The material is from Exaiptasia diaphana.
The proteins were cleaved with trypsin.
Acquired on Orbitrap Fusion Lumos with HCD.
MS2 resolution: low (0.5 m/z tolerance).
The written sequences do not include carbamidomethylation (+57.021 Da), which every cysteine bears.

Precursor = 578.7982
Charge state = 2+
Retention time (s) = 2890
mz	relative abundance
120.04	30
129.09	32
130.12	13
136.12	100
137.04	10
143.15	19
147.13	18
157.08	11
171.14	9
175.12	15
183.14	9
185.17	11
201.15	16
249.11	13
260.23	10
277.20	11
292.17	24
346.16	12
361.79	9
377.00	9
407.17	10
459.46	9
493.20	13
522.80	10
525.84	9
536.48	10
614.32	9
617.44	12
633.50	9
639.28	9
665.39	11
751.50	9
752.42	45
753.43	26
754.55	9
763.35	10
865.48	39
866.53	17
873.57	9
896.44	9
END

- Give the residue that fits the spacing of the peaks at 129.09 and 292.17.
  The spacing comes out at 163.08. That corresponds to tyrosine (Y), residue mass 163.06.

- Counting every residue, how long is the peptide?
  A total of 10 residues.

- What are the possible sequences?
  AGYLSEEFLK (firm, 99%)

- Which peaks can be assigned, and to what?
  - 120.04: imm(F)
- 129.09: b2
- 136.12: imm(Y)
- 147.13: y1
- 260.23: y2
- 292.17: b3
- 377.00: y6^2
- 407.17: y3
- 536.48: y4
- 665.39: y5
- 752.42: y6
- 753.43: y6 isotope
- 865.48: y7
- 866.53: y7 isotope